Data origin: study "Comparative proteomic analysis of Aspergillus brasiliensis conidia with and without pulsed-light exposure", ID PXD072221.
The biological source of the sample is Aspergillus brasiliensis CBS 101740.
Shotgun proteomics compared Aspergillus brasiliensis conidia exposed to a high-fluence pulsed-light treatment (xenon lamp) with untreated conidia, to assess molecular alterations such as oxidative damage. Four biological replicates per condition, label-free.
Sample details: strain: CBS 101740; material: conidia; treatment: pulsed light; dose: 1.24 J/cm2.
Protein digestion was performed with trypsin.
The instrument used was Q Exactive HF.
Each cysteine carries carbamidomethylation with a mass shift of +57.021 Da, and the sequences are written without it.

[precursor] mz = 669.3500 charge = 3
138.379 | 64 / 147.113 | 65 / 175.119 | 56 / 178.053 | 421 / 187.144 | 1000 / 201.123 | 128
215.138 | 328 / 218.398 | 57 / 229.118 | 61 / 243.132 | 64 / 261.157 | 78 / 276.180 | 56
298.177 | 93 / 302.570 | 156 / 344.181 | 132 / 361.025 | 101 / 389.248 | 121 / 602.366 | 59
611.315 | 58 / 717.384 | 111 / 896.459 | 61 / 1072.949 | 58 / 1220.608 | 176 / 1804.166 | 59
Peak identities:
y(1) +K	147.113
y(2) +N	261.157
y(3) +K	389.248
y(5) +NV	602.366
y(6) +D	717.384
y(11)	1220.608
y(16)(2+)	896.459
b(2) +TI	215.138
b(3)-H2O	298.177
a(2)	187.144
internal EV-CO	201.123
internal EV	229.118
internal LE	243.132
internal TLE	344.181
Best match: TITLEVESSDTIDNVKNK
Assignment confidence: probable
PTMs: none
Molecular formula: C84H144N22O34
Calculated mass: 2005.0215 Da
Precursor mass error: +3.3 ppm
Matched intensity: 69%
Backbone bonds with an ion: 7 of 17
Source protein: Ubiquitin-like domain-containing protein (ASPBRDRAFT_196456, A0A1L9UGU9)
Taxon: Aspergillus brasiliensis
Observed mass: 2005.028 Da